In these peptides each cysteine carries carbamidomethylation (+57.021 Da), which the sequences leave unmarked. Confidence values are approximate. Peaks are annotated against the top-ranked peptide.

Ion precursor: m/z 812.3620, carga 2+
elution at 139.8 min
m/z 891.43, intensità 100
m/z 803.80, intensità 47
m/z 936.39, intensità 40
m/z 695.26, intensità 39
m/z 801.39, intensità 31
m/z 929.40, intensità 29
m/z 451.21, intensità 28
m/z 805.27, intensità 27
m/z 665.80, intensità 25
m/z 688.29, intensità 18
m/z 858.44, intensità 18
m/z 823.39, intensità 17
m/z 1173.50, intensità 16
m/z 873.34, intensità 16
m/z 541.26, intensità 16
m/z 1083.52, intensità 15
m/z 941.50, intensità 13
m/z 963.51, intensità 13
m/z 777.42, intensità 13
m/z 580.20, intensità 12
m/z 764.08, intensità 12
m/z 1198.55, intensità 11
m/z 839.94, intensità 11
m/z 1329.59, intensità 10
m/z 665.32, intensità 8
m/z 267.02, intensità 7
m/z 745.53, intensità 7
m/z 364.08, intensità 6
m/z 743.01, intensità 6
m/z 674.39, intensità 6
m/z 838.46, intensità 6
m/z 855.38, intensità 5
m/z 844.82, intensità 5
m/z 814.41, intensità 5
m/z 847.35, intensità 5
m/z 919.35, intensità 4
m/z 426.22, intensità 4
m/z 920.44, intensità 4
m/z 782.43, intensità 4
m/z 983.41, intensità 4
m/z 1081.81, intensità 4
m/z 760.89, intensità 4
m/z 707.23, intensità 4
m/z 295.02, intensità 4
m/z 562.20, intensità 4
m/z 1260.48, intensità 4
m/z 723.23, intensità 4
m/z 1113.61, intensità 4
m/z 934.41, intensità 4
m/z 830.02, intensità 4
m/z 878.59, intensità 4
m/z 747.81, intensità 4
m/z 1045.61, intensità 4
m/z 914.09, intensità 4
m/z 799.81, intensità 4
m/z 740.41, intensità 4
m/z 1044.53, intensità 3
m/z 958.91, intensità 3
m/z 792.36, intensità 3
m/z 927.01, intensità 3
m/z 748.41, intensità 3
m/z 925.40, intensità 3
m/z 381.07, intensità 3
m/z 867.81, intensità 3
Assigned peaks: y(3) +CGK 364.08, y(4) +S 451.21, y(5) +E 580.20, y(6) +D 695.26, y(7) +Q 823.39, y(8) +I 936.39, y(9) +F 1083.52, y(10) +D 1198.55, y(11) +M 1329.59, y(11)++ 665.32, b(2) +FF 295.02, b(3) +M 426.22, b(4) +D 541.26, b(5) +F 688.29, b(6) +I 801.39, b(7) +Q 929.40, b(8) +D 1044.53, b(9) +E 1173.50, b(10) +S 1260.48, y(5)-H2O 562.20, y(7)-H2O 805.27, y(8)-NH3 919.35
Putative IDs:
#1 FFMDFIQDESCGK 0.99
PTMs: only the fixed ones | Elemental formula: C72H102N16O23S2 | Explained intensity: 46% | From protein: Respiratory-chain NADH dehydrogenase domain 51 kDa subunit (dsmv_2920, S7TMD9) | Protein's organism: Desulfococcus multivorans | Observed mass: 1622.709 Da | Stretches of unproven order: C11-K13

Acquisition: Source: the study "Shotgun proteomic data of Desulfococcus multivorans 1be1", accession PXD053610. The sample is from Desulfococcus multivorans DSM 2059. Conditions of this sample: strain: 1be1 (DSM 2059); material: cells; extract: whole-cell lysate, tryptic digest (soluble proteins, shotgun). Digestion enzyme: trypsin. The peptides were measured on Bruker Daltonics amaZon series. Fragment tolerance: 0.5 m/z.